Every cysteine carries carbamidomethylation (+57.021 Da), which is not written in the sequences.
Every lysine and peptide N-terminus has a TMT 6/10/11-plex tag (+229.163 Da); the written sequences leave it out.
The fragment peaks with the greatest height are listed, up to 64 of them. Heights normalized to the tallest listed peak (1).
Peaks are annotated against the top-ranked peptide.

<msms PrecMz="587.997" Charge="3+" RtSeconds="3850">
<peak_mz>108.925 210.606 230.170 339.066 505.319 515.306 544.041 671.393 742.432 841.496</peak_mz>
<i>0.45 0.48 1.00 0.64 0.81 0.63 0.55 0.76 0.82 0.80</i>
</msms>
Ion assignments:
* 505.319 = y2
* 515.306 = b3
* 671.393 = b5
* 742.432 = b6
* 841.496 = b7
* 230.170 = tag ion
Interpretation: DAVVGAVMEGVEK
Estimated probability: 90%
Modifications: only the fixed ones | Calculated mass: 1760.9748 Da | Explained intensity: 69% | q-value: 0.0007 | Source protein: Perilipin (plin3, F1QGJ3) | Protein's organism: Danio rerio | Stretches of unproven order: D1-V3, V4-G5, M8-V11, E12-K13

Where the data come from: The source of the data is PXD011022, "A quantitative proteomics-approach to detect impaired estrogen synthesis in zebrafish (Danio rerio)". Biological source: Danio rerio. Experimental condition: material: liver; time: 21 days exposure. Proteolysis: trypsin. Instrument = Q Exactive.